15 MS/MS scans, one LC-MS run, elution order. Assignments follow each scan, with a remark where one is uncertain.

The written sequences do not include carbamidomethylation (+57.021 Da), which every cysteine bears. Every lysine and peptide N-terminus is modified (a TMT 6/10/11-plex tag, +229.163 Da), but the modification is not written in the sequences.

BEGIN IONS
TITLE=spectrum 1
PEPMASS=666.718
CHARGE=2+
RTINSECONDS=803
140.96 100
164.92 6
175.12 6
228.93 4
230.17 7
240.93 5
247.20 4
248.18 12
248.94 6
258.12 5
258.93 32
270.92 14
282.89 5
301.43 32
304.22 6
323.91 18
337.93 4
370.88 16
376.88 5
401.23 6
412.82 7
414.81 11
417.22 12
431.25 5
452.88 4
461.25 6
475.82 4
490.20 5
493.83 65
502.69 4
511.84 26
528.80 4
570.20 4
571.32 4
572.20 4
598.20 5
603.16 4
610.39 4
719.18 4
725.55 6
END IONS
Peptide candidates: unassigned
Observed mass: 1331.421 Da

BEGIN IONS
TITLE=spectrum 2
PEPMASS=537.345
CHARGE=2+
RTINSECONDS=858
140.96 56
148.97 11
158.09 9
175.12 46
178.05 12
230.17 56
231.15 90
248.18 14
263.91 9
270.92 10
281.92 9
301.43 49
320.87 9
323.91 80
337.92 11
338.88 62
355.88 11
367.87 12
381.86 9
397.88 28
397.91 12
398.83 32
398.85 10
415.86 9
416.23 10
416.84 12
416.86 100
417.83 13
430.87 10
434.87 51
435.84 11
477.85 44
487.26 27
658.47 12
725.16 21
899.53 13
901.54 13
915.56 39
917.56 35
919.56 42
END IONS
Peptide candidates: unassigned
Observed mass: 1072.675 Da

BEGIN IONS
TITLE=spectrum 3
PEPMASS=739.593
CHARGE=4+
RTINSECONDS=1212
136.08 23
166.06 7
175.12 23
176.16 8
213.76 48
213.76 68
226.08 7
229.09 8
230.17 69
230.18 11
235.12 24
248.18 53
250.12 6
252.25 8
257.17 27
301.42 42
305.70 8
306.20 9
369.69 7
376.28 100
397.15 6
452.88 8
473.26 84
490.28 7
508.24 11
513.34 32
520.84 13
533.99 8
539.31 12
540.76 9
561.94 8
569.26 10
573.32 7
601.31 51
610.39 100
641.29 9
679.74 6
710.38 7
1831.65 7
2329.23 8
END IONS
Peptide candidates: no peptide assigned
Observed mass: 2954.343 Da

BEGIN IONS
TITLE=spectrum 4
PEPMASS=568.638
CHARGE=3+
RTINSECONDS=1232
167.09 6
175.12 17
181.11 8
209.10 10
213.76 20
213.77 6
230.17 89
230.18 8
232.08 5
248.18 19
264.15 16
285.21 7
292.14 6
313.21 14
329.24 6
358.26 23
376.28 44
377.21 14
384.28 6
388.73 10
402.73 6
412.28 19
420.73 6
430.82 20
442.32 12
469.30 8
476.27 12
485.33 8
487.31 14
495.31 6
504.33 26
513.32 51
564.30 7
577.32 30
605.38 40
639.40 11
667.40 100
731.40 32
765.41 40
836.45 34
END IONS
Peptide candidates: none found
Observed mass: 1702.892 Da

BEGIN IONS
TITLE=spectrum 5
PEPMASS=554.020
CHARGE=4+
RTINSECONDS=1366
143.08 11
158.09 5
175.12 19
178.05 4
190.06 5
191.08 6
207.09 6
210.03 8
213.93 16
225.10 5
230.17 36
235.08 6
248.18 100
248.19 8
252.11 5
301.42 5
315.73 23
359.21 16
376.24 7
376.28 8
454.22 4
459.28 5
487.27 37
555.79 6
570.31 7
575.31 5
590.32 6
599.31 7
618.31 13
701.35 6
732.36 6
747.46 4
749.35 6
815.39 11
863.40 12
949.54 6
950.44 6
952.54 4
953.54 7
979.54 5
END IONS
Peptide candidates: no peptide assigned
Observed mass: 2212.051 Da

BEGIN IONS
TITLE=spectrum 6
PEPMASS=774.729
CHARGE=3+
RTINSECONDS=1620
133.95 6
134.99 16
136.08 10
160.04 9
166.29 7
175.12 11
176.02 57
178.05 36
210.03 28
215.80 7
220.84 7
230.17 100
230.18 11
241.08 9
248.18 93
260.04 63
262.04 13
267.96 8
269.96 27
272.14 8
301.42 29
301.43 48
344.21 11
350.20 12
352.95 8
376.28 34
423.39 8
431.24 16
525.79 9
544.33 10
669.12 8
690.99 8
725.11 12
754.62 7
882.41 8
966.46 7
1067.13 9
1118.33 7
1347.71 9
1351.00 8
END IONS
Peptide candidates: unassigned
Observed mass: 2321.165 Da

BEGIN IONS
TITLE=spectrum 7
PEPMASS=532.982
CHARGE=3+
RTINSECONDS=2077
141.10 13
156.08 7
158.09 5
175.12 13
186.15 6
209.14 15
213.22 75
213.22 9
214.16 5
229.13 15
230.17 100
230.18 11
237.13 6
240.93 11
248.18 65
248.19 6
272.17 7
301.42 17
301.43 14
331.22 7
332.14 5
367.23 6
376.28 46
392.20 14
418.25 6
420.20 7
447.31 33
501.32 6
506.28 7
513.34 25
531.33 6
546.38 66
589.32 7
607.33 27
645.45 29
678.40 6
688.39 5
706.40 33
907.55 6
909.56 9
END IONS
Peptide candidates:
1. FETVHQIHK [0.85]
Bond coverage: 5 of 8 | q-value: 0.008 | Observed mass: 1595.924 Da
Assigned peaks:
tag ion	230.17
y1	376.28
b2	506.28
y2	513.34
b3-H2O	589.32
b3	607.33
a4	678.40
b4-H2O	688.39
b4	706.40

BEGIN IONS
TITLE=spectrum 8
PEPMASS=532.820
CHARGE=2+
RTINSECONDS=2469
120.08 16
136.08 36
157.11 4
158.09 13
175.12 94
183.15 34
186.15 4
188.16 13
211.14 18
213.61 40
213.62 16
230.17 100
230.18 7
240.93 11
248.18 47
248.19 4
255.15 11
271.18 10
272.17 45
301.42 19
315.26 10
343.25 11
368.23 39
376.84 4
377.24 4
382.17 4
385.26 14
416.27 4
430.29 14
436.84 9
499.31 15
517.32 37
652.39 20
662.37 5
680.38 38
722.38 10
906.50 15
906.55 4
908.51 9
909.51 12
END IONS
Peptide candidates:
1. LSSYPIR [0.55]
Observed mass: 1063.625 Da
Assigned peaks:
imm. Y	136.08
y1-H2O	157.11
y1-NH3	158.09
y1	175.12
int(PI-CO)	183.15
int(PI)	211.14
tag ion	230.17
y2-NH3	271.18
a1	315.26
b1	343.25
y3-NH3	368.23
y3	385.26
b2	430.29
b3-H2O	499.31
b3	517.32
a4	652.39
b4-H2O	662.37
b4	680.38
y6	722.38

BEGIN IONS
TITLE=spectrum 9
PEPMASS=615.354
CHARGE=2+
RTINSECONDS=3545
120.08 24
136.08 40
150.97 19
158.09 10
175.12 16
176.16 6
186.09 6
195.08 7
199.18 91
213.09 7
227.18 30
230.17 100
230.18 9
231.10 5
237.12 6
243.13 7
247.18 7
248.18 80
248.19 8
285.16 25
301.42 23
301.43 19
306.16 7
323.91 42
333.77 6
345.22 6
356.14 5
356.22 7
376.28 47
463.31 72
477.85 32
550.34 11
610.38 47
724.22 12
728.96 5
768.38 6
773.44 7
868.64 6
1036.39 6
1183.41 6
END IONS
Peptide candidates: no reliable match
Observed mass: 1228.693 Da

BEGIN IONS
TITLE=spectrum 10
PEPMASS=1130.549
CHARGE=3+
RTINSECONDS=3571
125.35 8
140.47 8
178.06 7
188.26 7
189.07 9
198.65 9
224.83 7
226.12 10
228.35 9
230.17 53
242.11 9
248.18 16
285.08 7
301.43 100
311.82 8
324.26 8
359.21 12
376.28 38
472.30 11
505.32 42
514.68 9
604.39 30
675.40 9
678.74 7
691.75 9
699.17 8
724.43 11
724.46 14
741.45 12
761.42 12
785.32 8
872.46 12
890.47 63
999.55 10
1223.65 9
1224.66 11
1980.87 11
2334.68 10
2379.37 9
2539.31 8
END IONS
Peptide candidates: no confident match
Observed mass: 3388.625 Da

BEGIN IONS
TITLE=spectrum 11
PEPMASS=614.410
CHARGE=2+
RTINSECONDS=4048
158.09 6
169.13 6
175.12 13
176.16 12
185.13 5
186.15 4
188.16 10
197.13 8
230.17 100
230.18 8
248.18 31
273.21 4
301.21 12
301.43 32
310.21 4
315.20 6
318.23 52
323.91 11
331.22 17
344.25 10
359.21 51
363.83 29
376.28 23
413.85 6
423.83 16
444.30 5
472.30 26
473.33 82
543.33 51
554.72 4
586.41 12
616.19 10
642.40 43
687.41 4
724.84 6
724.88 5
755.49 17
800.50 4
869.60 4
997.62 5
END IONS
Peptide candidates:
1. ELAVLPK [0.90]
Bond coverage: 6 of 6 | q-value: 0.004 | Observed mass: 1226.805 Da
Assigned peaks:
int(LA)	185.13
tag ion	230.17
int(VLP)	310.21
a1	331.22
b1	359.21
y1	376.28
a2	444.30
b2	472.30
y2	473.33
b3	543.33
y3	586.41
b4	642.40
b5	755.49
y6	869.60

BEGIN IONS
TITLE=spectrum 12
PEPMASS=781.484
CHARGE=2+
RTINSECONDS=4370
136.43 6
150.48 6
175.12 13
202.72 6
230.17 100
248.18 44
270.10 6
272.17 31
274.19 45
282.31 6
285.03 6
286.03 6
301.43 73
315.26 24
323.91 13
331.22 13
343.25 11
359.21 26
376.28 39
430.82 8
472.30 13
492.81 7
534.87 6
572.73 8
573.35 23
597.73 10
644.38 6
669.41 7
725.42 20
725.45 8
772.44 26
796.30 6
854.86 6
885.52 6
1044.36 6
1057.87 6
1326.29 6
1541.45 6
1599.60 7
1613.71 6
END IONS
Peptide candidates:
1. ELTAQITSIK [0.90]
Bond coverage: 7 of 9 | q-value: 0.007 | Observed mass: 1560.953 Da
Assigned peaks:
tag ion	230.17
a1	331.22
b1	359.21
y1	376.28
b2	472.30
b3	573.35
b4	644.38
b5	772.44
b6	885.52

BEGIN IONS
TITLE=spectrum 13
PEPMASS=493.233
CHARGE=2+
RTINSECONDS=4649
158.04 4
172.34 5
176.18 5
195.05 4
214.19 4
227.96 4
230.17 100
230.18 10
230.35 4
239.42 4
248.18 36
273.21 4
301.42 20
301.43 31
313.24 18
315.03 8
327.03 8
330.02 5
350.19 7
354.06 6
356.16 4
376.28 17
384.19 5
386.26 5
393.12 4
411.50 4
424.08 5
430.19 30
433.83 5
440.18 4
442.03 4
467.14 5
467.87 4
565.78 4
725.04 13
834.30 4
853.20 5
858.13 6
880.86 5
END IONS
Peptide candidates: no reliable match
Observed mass: 984.451 Da

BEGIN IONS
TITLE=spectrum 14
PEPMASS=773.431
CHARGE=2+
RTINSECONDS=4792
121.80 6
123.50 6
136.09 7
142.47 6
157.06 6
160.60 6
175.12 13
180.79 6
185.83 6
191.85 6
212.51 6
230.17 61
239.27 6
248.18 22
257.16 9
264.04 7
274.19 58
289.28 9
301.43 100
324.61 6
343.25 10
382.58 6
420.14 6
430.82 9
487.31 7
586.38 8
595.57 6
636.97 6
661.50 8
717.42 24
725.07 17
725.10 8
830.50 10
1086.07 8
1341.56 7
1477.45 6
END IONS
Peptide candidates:
1. LGSVMLPTEDVR [0.98]
Bond coverage: 7 of 11 | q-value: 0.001 | Observed mass: 1544.847 Da
Assigned peaks:
y1	175.12
tag ion	230.17
y2-NH3	257.16
y2	274.19
b1	343.25
b3	487.31
b4	586.38
b5	717.42
b6	830.50

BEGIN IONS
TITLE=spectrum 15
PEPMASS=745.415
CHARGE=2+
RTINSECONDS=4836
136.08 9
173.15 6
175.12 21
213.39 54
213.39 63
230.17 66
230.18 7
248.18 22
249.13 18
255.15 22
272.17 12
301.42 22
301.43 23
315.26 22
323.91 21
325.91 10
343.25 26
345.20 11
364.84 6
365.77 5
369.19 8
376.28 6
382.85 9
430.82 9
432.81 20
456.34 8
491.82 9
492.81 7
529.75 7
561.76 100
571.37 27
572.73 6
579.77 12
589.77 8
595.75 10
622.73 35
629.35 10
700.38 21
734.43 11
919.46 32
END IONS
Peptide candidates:
1. LLDYLQENPR [0.85]
Bond coverage: 6 of 9 | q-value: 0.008 | Observed mass: 1488.815 Da
Assigned peaks:
imm. Y	136.08
y1	175.12
tag ion	230.17
y2-NH3	255.15
y2	272.17
a1	315.26
b1	343.25
y3-NH3	369.19
b2	456.34
b3	571.37
b4	734.43
y7	919.46

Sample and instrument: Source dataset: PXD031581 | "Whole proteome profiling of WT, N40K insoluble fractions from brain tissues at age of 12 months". Source organism: Mus musculus. Recorded for this sample: run type: fraction series; material: hippocampus; time: 12 months of age; extract: RIPA-insoluble fraction (8 M urea, 2% SDS); tmt mix: wild type and N40K transgenic; fraction: 15. The protease used was trypsin. The instrument in this experiment was Q Exactive HF; ions were fragmented by HCD.